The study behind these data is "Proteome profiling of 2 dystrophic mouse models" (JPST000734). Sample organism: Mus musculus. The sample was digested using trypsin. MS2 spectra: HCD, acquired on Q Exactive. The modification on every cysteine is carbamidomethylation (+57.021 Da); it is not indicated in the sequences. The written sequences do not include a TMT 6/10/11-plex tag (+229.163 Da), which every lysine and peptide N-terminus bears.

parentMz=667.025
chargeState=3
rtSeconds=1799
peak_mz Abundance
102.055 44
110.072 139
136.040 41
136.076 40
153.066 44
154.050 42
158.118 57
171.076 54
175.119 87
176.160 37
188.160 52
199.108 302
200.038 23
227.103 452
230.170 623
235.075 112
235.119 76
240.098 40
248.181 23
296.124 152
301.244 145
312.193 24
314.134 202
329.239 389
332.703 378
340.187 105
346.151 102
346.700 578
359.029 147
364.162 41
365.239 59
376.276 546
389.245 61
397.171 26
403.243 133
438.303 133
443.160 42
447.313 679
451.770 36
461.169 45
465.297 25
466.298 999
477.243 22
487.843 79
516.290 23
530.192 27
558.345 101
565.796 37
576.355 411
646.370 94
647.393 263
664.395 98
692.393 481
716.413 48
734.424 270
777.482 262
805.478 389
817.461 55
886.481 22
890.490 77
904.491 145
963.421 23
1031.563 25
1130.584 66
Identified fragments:
immonium E: 102.055
immonium H: 110.072
int PE-CO: 199.108
int PE: 227.103
intact tag: 230.170
int SM(ox): 235.075
int HP: 235.119
int PES-H2O: 296.124
a1: 301.244
int PES: 314.134
b1: 329.239
int PEI: 340.187
int HPE-H2O: 346.151
b4++: 346.700
int HPE: 364.162
y1: 376.276
b5++: 403.243
a2: 438.303
y2: 447.313
b6++: 451.770
int PESM(ox): 461.169
b2: 466.298
int HPEI: 477.243
b7++: 516.290
y3-H2O: 558.345
y3: 576.355
y4: 647.393
a4: 664.395
b4: 692.393
y5-H2O: 716.413
y5: 734.424
a5: 777.482
b5: 805.478
y6-CH4SO: 817.461
y7-CH4SO: 904.491
b7: 1031.563
y9-CH4SO: 1130.584
Call: VHPEIPESM(ox)SAEAK
Certainty: confident, 99%
Modifications: oxidation on M9; Formula: C81[13C]8H145N19[15N]2O28S; Protein match: Mitogen-activated protein kinase kinase kinase 5 (Map3k5, O35099); Residues: 906-919; Species: Mus musculus; Observed mass: 1998.053 Da; Residues the ladder does not order: P3-E4, S8-M9